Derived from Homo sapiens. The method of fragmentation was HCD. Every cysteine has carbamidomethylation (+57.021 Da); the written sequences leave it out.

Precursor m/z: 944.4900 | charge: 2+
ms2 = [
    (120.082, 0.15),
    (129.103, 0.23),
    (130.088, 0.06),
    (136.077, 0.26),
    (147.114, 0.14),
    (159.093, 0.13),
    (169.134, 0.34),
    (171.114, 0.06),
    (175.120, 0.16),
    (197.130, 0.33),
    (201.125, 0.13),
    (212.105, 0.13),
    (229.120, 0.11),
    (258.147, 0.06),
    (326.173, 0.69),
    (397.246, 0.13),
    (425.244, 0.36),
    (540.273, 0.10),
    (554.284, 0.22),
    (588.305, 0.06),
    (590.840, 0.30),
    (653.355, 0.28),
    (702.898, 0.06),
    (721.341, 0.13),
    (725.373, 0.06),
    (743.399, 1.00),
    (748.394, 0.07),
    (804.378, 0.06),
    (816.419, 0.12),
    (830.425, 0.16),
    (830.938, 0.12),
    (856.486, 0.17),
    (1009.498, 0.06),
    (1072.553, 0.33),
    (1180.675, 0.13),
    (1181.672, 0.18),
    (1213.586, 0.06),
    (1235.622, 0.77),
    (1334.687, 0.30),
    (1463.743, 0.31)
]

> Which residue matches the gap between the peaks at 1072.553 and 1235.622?
They sit 163.069 apart, and that matches tyrosine (Y) (residue mass 163.063).

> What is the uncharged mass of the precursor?
1886.965 Da, found by subtracting 1.00728 from the m/z and multiplying the difference by 2.

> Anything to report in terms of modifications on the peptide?
No, nothing to report.

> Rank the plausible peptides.
#1 LDPVEVYESLPEELQK: high, 99%

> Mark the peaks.
147.114	y1
743.399	y6
856.486	y7
1072.553	y9
1235.622	y10
1334.687	y11
1463.743	y12
830.425	y14^2
229.120	b2
326.173	b3
425.244	b4
554.284	b5
653.355	b6
816.419	b7
129.103	y1-H2O
130.088	y1-NH3
258.147	y2-NH3
725.373	y6-H2O
201.125	a2
397.246	a4
169.134	internal PV-CO
197.130	internal PV
588.305	internal PVEVY
136.077	Imm-Y

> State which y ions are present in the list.
y1, y6, y7, y9, y10, y11, y12 and y14.

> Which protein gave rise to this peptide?
Hsp90 co-chaperone Cdc37 (CDC37, Q16543), residues 292 to 307.

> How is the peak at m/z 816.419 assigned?
It is b7 at m/z 816.419: the first 7 residues (LDPVEVY), charge 1+.